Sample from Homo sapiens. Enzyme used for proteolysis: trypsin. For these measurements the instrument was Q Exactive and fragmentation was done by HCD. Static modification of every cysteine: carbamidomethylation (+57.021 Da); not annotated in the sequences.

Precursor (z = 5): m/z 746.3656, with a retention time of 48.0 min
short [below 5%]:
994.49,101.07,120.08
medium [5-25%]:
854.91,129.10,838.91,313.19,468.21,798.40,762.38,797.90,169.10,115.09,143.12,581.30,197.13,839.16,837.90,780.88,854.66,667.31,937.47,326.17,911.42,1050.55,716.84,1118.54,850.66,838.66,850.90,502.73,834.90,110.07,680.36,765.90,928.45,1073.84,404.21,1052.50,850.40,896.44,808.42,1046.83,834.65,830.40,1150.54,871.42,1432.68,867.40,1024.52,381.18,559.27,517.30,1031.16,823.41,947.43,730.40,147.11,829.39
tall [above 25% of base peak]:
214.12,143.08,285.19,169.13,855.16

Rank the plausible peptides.
AAAVPVEFQEHHLSEVQNM[Oxidation]ASEEKLEQVLSSM[Oxidation]K
Estimated confidence: 0.99

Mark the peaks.
y1 +K (147.11), y3 +SM[Oxidation] (381.18), y4 +S (468.21), y5 +L (581.30), y6 +V (680.36), y7 +Q (808.42), y8 +E (937.47), y9 +L (1050.55), y13²⁺ (762.38), y14²⁺ +A (797.90), y15²⁺ +M[Oxidation] (871.42), y16²⁺ +N (928.45), y22³⁺ (850.40), y27³⁺ (1073.84), b2 +AA (143.08), b3 +A (214.12), b4 +V (313.19), b15²⁺ (823.41), y1-H2O (129.10), y4-CH4SO (404.21), y5-CH4SO (517.30), y14-CH4SO²⁺ (765.90), y16-CH4SO²⁺ (896.44), a2 (115.09), a4 (285.19), internal-VP-CO (169.13), internal-VP (197.13), internal-PVE (326.17), immonium Q (101.07), immonium H (110.07), immonium F (120.08), y14²⁺ iso1 (798.40)

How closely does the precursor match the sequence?
The deviation from the calculated m/z of 746.3647 is +1.3 ppm.